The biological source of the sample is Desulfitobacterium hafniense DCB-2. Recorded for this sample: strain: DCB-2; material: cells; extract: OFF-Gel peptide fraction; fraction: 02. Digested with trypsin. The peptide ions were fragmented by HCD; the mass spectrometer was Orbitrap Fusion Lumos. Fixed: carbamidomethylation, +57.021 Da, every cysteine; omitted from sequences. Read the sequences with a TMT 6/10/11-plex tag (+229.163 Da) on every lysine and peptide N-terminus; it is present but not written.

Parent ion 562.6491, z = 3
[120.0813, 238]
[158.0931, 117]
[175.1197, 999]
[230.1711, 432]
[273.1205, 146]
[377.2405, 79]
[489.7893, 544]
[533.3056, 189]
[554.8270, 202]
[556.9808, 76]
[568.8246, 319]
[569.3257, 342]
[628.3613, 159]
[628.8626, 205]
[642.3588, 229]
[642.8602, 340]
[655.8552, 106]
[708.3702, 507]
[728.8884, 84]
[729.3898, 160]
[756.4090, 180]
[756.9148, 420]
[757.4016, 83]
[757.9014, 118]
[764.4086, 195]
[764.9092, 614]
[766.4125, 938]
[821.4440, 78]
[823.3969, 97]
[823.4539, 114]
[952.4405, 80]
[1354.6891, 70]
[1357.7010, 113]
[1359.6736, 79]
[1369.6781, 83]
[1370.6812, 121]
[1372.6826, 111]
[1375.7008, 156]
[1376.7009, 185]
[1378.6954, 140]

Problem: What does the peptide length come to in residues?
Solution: Peptide length = 10 residues.

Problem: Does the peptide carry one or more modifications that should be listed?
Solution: No modifications to list.

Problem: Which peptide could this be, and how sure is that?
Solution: FKEDSAFLDR
Certainty: 99%

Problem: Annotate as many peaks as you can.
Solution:
  120.08 imm(F)
  158.09 y(1)-NH3
  175.12 y(1)
  230.17 cleaved tag
  273.12 y(2)-NH3
  377.24 b(1)
  489.79 b(4)^2+
  533.31 b(5)^2+
  568.82 b(6)^2+
  569.33 b(6)^2+ iso1
  642.36 b(7)^2+
  642.86 b(7)^2+ iso1
  708.37 y(6)
  756.41 b(9)^2+
  823.40 y(7)
  952.44 y(8)

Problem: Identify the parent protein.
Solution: Alpha-1,4 glucan phosphorylase (Dhaf_3199, B8G1G6), residues 501 to 510.

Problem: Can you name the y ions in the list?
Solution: y1, y6, y7 and y8.

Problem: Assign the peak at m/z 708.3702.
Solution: What appears at m/z 708.3702 is y(6), namely the last 6 residues (SAFLDR), charge 1+.

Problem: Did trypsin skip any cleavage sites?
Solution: 1; cleavage was missed after K2.